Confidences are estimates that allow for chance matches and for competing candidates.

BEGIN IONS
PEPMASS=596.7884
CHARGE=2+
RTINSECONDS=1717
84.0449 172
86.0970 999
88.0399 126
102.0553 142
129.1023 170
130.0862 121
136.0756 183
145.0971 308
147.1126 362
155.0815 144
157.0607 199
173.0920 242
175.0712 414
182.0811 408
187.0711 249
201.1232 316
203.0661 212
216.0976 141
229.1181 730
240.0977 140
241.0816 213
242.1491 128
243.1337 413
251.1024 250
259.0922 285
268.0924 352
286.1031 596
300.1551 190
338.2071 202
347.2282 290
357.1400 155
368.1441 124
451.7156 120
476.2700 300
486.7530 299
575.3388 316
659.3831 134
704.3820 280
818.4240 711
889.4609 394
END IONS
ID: DSTANEVETVK
Estimated probability: 0.99
PTMs: none
Monoisotopic mass: 1191.5619 Da
Matched intensity: 44%
Bond coverage: 8 of 10
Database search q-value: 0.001
Protein match: Protein disulfide-isomerase (PLOB_00012322, A0ABN8QYD3)
Residues: 428-438
Species: Porites lobata
Specificity: one end was not made by the enzyme
Stretches of unproven order: D1-S2, T9-V10
Identified fragments: 147.1126 (y1); 347.2282 (y3); 476.2700 (y4); 575.3388 (y5); 704.3820 (y6); 818.4240 (y7); 889.4609 (y8); 203.0661 (b2); 129.1023 (y1-H2O); 130.0862 (y1-NH3); 486.7530 (y9-H2O++); 286.1031 (b3-H2O); 357.1400 (b4-H2O); 88.0399 (a1); 175.0712 (a2); 84.0449 (imm. E-H2O); 102.0553 (imm. E)

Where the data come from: organism=Porites lobata. Reciprocal transplant experiment with lobe coral colonies from a polluted nearshore site and a less polluted offshore site, testing whether the populations are locally adapted. Fragments of three colonies per population were back- or cross-transplanted for 30 days (4 origin-by-site treatments) and the coral host proteome was compared. The proteins had been digested by trypsin. Acquired on Q Exactive with HCD.